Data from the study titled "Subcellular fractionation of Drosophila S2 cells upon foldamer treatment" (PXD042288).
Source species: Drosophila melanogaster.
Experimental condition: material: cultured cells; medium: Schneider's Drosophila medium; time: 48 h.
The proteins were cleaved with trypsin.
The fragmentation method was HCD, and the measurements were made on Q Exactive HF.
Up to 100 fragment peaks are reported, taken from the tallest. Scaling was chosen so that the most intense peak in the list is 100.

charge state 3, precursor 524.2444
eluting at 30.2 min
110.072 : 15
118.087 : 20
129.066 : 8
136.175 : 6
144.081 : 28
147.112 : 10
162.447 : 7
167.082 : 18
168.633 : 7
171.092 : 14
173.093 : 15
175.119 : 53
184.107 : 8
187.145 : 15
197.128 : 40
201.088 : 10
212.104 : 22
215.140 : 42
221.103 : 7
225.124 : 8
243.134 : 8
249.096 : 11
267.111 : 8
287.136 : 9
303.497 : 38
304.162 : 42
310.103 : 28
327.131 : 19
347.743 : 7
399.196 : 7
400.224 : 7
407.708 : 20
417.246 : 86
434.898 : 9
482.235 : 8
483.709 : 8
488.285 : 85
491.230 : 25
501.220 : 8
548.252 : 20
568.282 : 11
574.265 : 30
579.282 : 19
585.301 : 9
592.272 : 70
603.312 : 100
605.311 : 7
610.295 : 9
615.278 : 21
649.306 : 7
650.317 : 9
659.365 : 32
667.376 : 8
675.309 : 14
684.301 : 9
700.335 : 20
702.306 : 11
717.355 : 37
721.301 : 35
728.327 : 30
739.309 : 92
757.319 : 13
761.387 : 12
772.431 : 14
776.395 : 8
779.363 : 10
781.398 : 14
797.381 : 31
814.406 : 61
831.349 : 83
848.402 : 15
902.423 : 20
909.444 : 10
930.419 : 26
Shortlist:
#1 ELEHTM[Oxidation]PNDALER	secure, 99%
Modifications: oxidation on M6 | Chemical formula: C64H103N19O25S | Monoisotopic mass: 1569.7093 Da | Share of listed intensity explained: 53% | Backbone bonds with an ion: 8 of 12 | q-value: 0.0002 | Source protein: MTOR-associated protein MEAK7 (Dmel\CG5149, Q9VM22) | Neutral mass: 1569.711 Da | Order taken from the database: E1-L2, E3-M6
Annotation: 110.072 imm(H) | 175.119 y1 | 184.107 PN-CO internal | 212.104 PN internal | 215.140 a2 | 225.124 b2-H2O | 243.134 b2 | 249.096 EH-H2O internal | 267.111 EH internal | 287.136 y2-NH3 | 304.162 y2 | 327.131 PND internal | 399.196 y7-NH3^2+ | 400.224 y3-NH3 | 407.708 y7^2+ | 417.246 y3 | 488.285 y4 | 491.230 b4-H2O | 585.301 y5-H2O | 592.272 b5-H2O | 603.312 y5 | 700.335 y6-NH3 | 717.355 y6 | 739.309 b6-H2O | 757.319 b6 | 797.381 y7-NH3 | 814.406 y7